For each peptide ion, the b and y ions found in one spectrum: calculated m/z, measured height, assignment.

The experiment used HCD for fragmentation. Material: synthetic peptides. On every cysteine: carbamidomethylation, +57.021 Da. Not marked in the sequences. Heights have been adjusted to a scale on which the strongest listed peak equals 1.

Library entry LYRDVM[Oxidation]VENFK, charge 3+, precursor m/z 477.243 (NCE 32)
<peaks>
147.113 <0.34> y(1)
217.132 <0.01> b(3)++
274.645 <0.13> b(4)++
277.155 <0.02> b(2)
294.181 <0.33> y(2)
318.671 <0.01> y(5)++
324.179 <0.04> b(5)++
397.697 <0.08> b(6)++
408.224 <0.40> y(3)
433.256 <0.05> b(3)
537.267 <0.60> y(4)
548.283 <0.64> b(4)
568.774 <0.04> b(9)++
577.287 <0.35> y(9)++
636.335 <0.78> y(5)
647.351 <0.66> b(5)
658.819 <1.00> y(10)++
783.371 <0.10> y(6)
794.387 <0.23> b(6)
1022.498 <0.01> b(8)
</peaks>

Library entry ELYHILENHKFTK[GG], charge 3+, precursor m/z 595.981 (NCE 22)
<peaks>
243.134 <0.21> b(2)
261.156 <0.22> y(1)
362.203 <0.08> y(2)
387.716 <0.07> y(5)++
444.738 <0.27> y(6)++
509.272 <0.13> y(3)
543.256 <0.08> b(4)
565.801 <0.17> y(8)++
575.288 <0.15> b(9)++
622.343 <0.20> y(9)++
637.367 <0.12> y(4)
639.336 <0.12> b(10)++
656.340 <0.08> b(5)
690.873 <0.58> y(10)++
712.870 <0.13> b(11)++
763.394 <0.31> b(12)++
769.424 <0.04> b(6)
772.404 <1.00> y(11)++
774.426 <0.04> y(5)
828.946 <0.04> y(12)++
898.467 <0.13> b(7)
</peaks>

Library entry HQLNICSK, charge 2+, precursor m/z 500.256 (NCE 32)
<peaks>
147.113 <0.20> y(1)
234.145 <0.41> y(2)
266.125 <0.68> b(2)
379.209 <0.12> b(3)
394.175 <0.69> y(3)
493.252 <0.40> b(4)
507.260 <0.26> y(4)
606.336 <0.41> b(5)
621.302 <0.28> y(5)
734.387 <1.00> y(6)
766.366 <0.12> b(6)
862.445 <0.56> y(7)
</peaks>

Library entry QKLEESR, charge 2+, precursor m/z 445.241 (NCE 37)
<peaks>
175.119 <0.22> y(1)
262.151 <0.53> y(2)
370.245 <0.01> b(3)
381.211 <0.03> y(6)++
391.194 <0.28> y(3)
520.236 <0.54> y(4)
633.320 <1.00> y(5)
761.415 <0.08> y(6)
</peaks>

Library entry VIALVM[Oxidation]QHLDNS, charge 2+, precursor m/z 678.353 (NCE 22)
<peaks>
213.160 <1.00> b(2)
220.093 <0.19> y(2)
284.197 <0.91> b(3)
335.120 <0.07> y(3)
397.281 <0.47> b(4)
448.204 <0.06> y(4)
480.216 <0.05> y(8)++
496.349 <0.24> b(5)
536.758 <0.14> y(9)++
568.810 <0.10> b(10)++
572.277 <0.60> y(10)++
585.263 <0.11> y(5)
625.832 <0.40> b(11)++
628.819 <0.15> y(11)++
643.385 <0.10> b(6)
713.321 <0.12> y(6)
771.443 <0.03> b(7)
860.357 <0.47> y(7)
908.502 <0.05> b(8)
959.425 <0.52> y(8)
1021.586 <0.06> b(9)
1072.509 <0.29> y(9)
1136.613 <0.12> b(10)
1143.546 <0.83> y(10)
1256.630 <0.01> y(11)
</peaks>

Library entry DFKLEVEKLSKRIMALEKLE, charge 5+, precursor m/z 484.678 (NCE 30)
<peaks>
148.060 <0.14> y(1)
261.145 <0.13> y(2)
263.103 <0.06> b(2)
316.187 <0.11> y(5)++
317.166 <0.02> b(5)++
389.239 <0.22> y(3)
391.198 <0.03> b(3)
504.282 <0.10> b(4)
518.282 <0.79> y(4)
520.316 <0.09> y(13)+++
551.818 <0.04> y(9)++
563.331 <0.21> y(14)+++
573.327 <0.11> b(14)+++
596.354 <0.38> y(15)+++
597.006 <1.00> b(15)+++
615.866 <0.02> y(10)++
631.366 <0.14> y(5)
634.701 <0.12> b(16)+++
639.368 <0.21> y(16)+++
659.382 <0.07> y(11)++
677.062 <0.14> y(17)+++
677.715 <0.13> b(17)+++
702.403 <0.04> y(6)
715.924 <0.06> y(12)++
719.761 <0.03> y(18)+++
720.413 <0.04> b(18)+++
732.393 <0.03> b(6)
779.971 <0.03> y(13)++
</peaks>

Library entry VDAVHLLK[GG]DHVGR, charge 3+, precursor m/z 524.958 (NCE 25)
<peaks>
175.119 <0.09> y(1)
215.103 <0.23> b(2)
232.140 <0.08> y(2)
234.638 <0.08> y(4)++
286.140 <0.31> b(3)
292.151 <0.02> y(5)++
331.209 <0.07> y(3)
385.208 <0.05> b(4)
413.220 <0.07> y(6)++
468.268 <0.10> y(4)
469.762 <0.21> y(7)++
522.267 <0.10> b(5)
526.304 <0.28> y(8)++
583.295 <0.09> y(5)
594.833 <1.00> y(9)++
621.833 <0.05> b(10)++
635.351 <0.07> b(6)
644.368 <0.26> y(10)++
671.367 <0.05> b(11)++
679.886 <0.49> y(11)++
699.878 <0.04> b(12)++
737.400 <0.68> y(12)++
938.517 <0.03> y(7)
1105.600 <0.03> b(9)
</peaks>

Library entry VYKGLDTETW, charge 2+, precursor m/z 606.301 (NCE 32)
<peaks>
205.097 <1.00> y(1)
263.139 <0.12> b(2)
306.145 <0.74> y(2)
391.234 <0.03> b(3)
435.187 <0.01> y(3)
448.255 <0.07> b(4)
453.732 <0.02> b(8)++
504.256 <0.02> b(9)++
561.340 <0.12> b(5)
676.366 <0.15> b(6)
777.414 <0.10> b(7)
821.368 <0.02> y(7)
906.457 <0.23> b(8)
949.463 <0.20> y(8)
1007.504 <0.16> b(9)
1112.526 <0.10> y(9)
</peaks>

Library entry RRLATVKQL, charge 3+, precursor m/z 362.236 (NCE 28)
<peaks>
132.102 <0.09> y(1)
157.108 <0.02> b(2)++
260.160 <0.02> y(2)
299.693 <0.08> b(5)++
349.227 <0.25> b(6)++
413.275 <1.00> b(7)++
477.304 <0.12> b(8)++
487.324 <0.03> y(4)
697.447 <0.02> b(6)
</peaks>

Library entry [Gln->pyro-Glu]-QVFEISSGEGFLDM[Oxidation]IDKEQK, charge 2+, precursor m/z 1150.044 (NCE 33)
<peaks>
147.113 <0.10> y(1)
275.171 <0.13> y(2)
358.176 <0.86> b(3)
404.214 <0.11> y(3)
487.219 <1.00> b(4)
532.309 <0.31> y(4)
600.303 <0.28> b(5)
647.336 <0.24> y(5)
670.332 <0.06> y(11)++
687.335 <0.16> b(6)
734.853 <0.01> y(12)++
760.420 <0.08> y(6)
763.364 <0.03> y(13)++
774.367 <0.02> b(7)
806.880 <0.04> y(14)++
850.396 <0.07> y(15)++
906.938 <0.05> y(16)++
907.455 <0.17> y(7)
971.459 <0.01> y(17)++
1017.452 <0.02> b(10)
1022.482 <0.08> y(8)
1135.566 <0.08> y(9)
1282.635 <0.03> y(10)
1339.656 <0.10> y(11)
1468.699 <0.03> y(12)
1525.720 <0.07> y(13)
1612.752 <0.06> y(14)
1699.784 <0.11> y(15)
1812.868 <0.02> y(16)
</peaks>

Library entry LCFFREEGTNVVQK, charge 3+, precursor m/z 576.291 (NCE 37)
<peaks>
147.113 <1.00> y(1)
274.122 <0.85> b(2)
275.171 <0.83> y(2)
374.240 <0.63> y(3)
421.190 <0.10> b(3)
473.308 <0.13> y(4)
491.726 <0.13> b(7)++
520.237 <0.04> b(8)++
587.351 <0.13> y(5)
627.782 <0.04> b(10)++
653.841 <0.27> y(11)++
688.399 <0.06> y(6)
724.360 <0.04> b(5)
727.375 <0.88> y(12)++
745.420 <0.17> y(7)
807.391 <0.56> y(13)++
874.463 <0.06> y(8)
982.445 <0.58> b(7)
1003.505 <0.06> y(9)
1039.467 <0.06> b(8)
1140.514 <0.08> b(9)
1254.557 <0.15> b(10)
</peaks>

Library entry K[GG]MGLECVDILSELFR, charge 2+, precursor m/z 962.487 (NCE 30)
<peaks>
175.119 <0.21> y(1)
322.187 <0.19> y(2)
374.186 <0.70> b(2)
431.207 <0.23> b(3)
435.271 <0.23> y(3)
544.291 <0.51> b(4)
564.314 <0.14> y(4)
651.346 <0.55> y(5)
673.334 <0.48> b(5)
764.430 <0.59> y(6)
833.364 <0.09> b(6)
841.418 <0.07> y(14)++
877.514 <0.44> y(7)
932.433 <0.26> b(7)
992.541 <0.72> y(8)
1047.460 <0.19> b(8)
1091.609 <0.35> y(9)
1160.544 <0.18> b(9)
1251.640 <0.83> y(10)
1273.628 <0.12> b(10)
1380.683 <0.73> y(11)
1493.767 <0.13> y(12)
1550.788 <1.00> y(13)
1681.829 <0.17> y(14)
</peaks>

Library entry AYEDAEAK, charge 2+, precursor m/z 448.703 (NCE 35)
<peaks>
147.113 <0.25> y(1)
218.150 <0.62> y(2)
235.108 <0.24> b(2)
347.193 <0.11> y(3)
413.185 <0.04> y(7)++
418.230 <0.35> y(4)
533.257 <0.42> y(5)
662.299 <1.00> y(6)
825.362 <0.15> y(7)
</peaks>